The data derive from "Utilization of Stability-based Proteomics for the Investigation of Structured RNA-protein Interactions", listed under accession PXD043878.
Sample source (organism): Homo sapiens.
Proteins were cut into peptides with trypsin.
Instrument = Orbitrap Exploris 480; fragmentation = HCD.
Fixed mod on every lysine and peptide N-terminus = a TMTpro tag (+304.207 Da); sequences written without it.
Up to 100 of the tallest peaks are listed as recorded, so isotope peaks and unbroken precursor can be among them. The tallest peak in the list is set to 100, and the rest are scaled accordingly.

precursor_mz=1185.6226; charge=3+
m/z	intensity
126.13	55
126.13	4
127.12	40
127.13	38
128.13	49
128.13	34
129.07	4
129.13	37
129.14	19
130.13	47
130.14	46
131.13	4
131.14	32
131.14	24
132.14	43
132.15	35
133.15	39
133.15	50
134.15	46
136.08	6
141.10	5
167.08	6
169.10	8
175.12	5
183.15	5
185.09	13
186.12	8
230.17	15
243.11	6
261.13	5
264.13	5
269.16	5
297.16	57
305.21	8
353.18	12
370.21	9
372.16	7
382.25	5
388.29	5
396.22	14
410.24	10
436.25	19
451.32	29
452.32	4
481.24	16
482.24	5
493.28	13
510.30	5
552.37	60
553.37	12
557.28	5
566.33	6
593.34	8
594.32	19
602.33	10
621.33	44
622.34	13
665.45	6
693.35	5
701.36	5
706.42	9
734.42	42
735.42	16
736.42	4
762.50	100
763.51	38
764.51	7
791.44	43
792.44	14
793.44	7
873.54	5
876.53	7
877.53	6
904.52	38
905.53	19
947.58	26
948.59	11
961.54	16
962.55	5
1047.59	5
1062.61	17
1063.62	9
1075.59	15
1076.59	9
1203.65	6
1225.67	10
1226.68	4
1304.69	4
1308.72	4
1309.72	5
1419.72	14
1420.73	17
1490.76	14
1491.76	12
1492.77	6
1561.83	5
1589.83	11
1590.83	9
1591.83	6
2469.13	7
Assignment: MGQLGLGNQTDAVPSPAQIM[Oxidation]YN[Deamidated]GQPITK, probability 90%
PTMs: oxidation on M20 and deamidation on N22; Formula: C142[13C]14H254N36[15N]4O49S2; Monoisotopic mass: 3553.8406 Da; Error: +1.5 ppm; From protein: Protein RCC2 (RCC2, Q9P258); Residues: 231-258; Organism: Homo sapiens; Observed mass: 3553.846 Da; Order not shown by the fragments: P14-M20, G23-Q24
Fragment assignments:
mz,ion
762.50,y4
552.37,y2
297.16,internal-PAQ
126.13,reporter ion
133.15,reporter ion
128.13,reporter ion
130.13,reporter ion
134.15,reporter ion
130.14,reporter ion
621.33,b3
791.44,b5
132.14,reporter ion
734.42,b4
127.12,reporter ion
133.15,reporter ion
127.13,reporter ion
763.51,y4 isotope
904.52,b6
129.13,reporter ion
132.15,reporter ion
128.13,reporter ion
131.14,reporter ion
451.32,y1
947.58,y6
131.14,reporter ion
129.14,reporter ion
594.32,internal-PSPAQI
436.25,b1
905.53,b6 isotope
1062.61,y7
1420.73,b11 isotope
735.42,b4 isotope
481.24,internal-PSPAQ
961.54,b7
1075.59,b8
792.44,b5 isotope
1490.76,b12
396.22,internal-GQPI
1419.72,b11
622.34,b3 isotope
493.28,b2
185.09,internal-PS
553.37,y2 isotope
1491.76,b12 isotope
353.18,internal-PSPA
948.59,y6 isotope
1589.83,b13
1225.67,y8
410.24,internal-PAQI
1063.62,y7 isotope
1076.59,b8 isotope
706.42,a4
1590.83,b13 isotope
169.10,internal-PA
593.34,a3
305.21,whole tag
876.53,a6
764.51,y4 2nd isotope
793.44,b5 2nd isotope
1492.77,b12 2nd isotope
136.08,immonium Y
665.45,y3
877.53,a6 isotope
167.08,internal-PS-18
1203.65,b9
243.11,internal-NQ
1591.83,b13 2nd isotope
141.10,internal-PA-28
873.54,y5-17
482.24,internal-PSPAQ isotope
557.28,internal-PAQIM[Oxidation]
1047.59,a8
1309.72,y9-64 isotope
261.13,internal-IM[Oxidation]
1561.83,a13
962.55,b7 isotope
126.13,reporter ion
736.42,b4 2nd isotope
1226.68,y8 isotope
1304.69,b10
1308.72,y9-64
452.32,y1 isotope
131.13,reporter ion